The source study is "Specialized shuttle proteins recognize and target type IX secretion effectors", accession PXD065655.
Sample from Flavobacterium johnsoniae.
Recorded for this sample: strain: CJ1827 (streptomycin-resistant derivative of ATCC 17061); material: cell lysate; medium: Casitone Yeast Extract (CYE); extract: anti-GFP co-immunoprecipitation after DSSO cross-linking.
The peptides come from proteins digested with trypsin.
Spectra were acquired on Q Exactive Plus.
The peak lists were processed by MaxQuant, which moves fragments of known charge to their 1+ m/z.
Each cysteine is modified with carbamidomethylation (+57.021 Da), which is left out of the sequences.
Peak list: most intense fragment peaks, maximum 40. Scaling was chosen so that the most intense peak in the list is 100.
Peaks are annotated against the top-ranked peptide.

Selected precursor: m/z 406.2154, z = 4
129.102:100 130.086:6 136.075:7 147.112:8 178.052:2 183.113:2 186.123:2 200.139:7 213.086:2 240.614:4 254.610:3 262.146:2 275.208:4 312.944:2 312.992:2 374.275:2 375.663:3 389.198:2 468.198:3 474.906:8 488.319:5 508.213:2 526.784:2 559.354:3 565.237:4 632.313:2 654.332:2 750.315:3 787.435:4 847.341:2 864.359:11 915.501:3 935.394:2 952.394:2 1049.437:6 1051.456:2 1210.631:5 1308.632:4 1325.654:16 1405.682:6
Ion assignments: 147.112 [y(1)], 275.208 [y(2)], 374.275 [y(3)], 488.319 [y(4)], 559.354 [y(5)], 787.435 [y(7)], 915.501 [y(9)], 526.784 [y(10) 2+], 1210.631 [y(12)], 1325.654 [y(13)], 474.906 [y(14) 3+], 200.139 [b(2)], 129.102 [y(1)-H2O], 130.086 [y(1)-NH3], 1308.632 [y(13)-NH3], 654.332 [y(13)-H2O 2+], 1405.682 [y(14)-NH3], 183.113 [b(2)-NH3], 508.213 [internal PN(+0.98)GTH], 565.237 [internal PN(+0.98)GTHG]
Possible identities:
1) AKPN(+0.98)GTHGANNANVKK - 95%
PTMs: deamidation on N4 | Molecular formula: C67H112N24O23 | Theoretical neutral mass: 1620.8332 Da | Error: -0.4 ppm | Bonds covered: 11 of 15 | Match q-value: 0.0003 | Order not fixed by the main ion series: A1-K2, G5-T6, G8-A9